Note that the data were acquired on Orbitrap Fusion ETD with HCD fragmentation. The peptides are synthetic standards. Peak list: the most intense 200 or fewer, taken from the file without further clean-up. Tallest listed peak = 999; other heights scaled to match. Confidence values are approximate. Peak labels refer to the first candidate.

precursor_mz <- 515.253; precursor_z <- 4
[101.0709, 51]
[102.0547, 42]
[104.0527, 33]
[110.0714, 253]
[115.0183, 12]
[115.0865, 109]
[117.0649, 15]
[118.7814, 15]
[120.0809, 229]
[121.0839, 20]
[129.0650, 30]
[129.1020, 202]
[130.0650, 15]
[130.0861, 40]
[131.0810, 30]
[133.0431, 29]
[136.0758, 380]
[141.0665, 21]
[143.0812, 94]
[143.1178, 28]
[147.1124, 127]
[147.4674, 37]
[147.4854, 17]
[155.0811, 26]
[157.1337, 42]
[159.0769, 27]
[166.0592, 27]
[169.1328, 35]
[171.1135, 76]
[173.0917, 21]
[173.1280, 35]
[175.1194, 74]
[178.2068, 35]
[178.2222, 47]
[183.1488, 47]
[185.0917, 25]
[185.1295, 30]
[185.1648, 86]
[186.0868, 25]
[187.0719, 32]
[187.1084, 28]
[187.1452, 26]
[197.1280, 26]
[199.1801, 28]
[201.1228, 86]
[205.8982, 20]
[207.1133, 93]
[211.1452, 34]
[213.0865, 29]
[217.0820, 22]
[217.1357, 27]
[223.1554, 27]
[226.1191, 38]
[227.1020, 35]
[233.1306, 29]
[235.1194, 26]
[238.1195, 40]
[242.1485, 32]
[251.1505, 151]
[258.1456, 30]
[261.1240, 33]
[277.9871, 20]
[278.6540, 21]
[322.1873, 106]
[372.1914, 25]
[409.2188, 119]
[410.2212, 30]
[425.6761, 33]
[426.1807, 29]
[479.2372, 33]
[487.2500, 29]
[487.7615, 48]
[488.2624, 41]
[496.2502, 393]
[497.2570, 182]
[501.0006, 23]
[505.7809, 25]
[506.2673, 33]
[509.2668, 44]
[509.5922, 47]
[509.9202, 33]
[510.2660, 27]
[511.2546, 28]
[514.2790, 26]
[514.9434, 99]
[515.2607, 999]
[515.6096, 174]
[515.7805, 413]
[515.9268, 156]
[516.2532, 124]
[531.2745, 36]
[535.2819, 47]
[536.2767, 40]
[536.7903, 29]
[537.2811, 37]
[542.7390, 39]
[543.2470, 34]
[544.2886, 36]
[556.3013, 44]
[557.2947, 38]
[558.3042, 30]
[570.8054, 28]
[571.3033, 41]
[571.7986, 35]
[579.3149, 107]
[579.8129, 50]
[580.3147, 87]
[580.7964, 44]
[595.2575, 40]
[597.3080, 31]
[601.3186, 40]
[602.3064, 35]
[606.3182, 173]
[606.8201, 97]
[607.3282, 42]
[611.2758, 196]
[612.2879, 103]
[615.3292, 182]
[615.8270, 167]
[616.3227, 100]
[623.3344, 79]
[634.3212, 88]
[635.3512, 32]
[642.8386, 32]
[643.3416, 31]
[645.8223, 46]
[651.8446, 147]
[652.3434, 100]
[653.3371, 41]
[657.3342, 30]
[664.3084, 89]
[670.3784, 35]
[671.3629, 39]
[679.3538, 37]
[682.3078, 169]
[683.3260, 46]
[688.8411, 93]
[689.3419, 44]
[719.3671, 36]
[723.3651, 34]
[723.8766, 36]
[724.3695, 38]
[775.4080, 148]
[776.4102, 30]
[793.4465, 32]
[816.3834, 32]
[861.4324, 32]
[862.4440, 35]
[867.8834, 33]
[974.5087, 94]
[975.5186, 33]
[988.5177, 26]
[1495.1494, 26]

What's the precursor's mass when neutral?
Evaluating 4 × (m/z − 1.00728) gives 2056.983 Da.

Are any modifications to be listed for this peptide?
Yes. Modification entry: oxidation on M13.

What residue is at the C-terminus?
Arginine [R].

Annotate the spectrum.
ion	m/z
imm. M	104.05
imm. H	110.07
a2+	115.09
imm. F	120.08
imm. F isotope	121.08
int SA-CO	131.08
imm. Y	136.08
int SA-H2O	141.07
b2+	143.08
int LA-CO	157.13
int SA	159.08
y1+	175.12
int LP-CO	183.15
int PS	185.09
int LA	185.13
int AD	187.07
int LP	211.15
int HL-CO	223.16
int YP-CO	233.13
int PH	235.12
int HL	251.15
int YP	261.12
y2+	322.19
y3+	409.22
y3+ isotope	410.22
b9++	487.76
b9++ isotope	488.26
y4+	496.25
y4+ isotope	497.26
y10++	542.74
y10++ isotope	543.25
int PHLAH	556.30
b11-H2O++	570.81
b12-H2O++	606.32
b12-H2O++ isotope	606.82
b12-H2O++ 2nd isotope	607.33
y5+	611.28
y5+ isotope	612.29
b12++	615.33
b12++ isotope	615.83
b12++ 2nd isotope	616.32
b6+	653.34
y6-H2O+	664.31
y6+	682.31
b13++	688.84
b13++ isotope	689.34
b7+	724.37
b16-H2O++	816.38
b8+	861.43
b9+	974.51
b9+ isotope	975.52

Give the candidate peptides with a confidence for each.
AAYPHLAHLPSAM[Oxidation]ADSSFR
Probability correct: 99%

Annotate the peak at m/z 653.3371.
Peak m/z 653.3371 -> b6+: the first 6 residues (AAYPHL), charge 1+.

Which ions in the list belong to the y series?
y1, y2, y3, y4, y5, y6 and y10.